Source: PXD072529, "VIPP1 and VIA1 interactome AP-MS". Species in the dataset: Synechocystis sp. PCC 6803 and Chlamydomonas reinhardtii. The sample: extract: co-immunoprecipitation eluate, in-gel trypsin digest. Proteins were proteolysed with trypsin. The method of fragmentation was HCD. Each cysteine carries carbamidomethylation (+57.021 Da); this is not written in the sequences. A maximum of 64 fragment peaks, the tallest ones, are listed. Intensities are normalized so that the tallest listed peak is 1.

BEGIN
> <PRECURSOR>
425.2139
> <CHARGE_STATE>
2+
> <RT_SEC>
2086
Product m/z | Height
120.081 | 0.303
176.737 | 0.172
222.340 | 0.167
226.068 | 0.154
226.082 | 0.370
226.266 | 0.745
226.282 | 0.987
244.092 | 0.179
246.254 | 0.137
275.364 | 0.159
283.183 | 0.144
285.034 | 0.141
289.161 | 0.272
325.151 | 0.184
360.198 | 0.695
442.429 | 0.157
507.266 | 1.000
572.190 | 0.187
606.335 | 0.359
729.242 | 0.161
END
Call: ENVFANR, probability 99%
Mods: none
Chemical formula: C36H56N12O12
Calculated monoisotopic mass: 848.4141 Da
Precursor error: -1.0 ppm
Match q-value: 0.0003
Order taken from the database: E1-N2, N6-R7
Identified fragments:
507.27 y4
360.20 y3
226.08 b2-H2O
606.34 y5
120.08 imm F
289.16 y2
325.15 b3-H2O
244.09 b2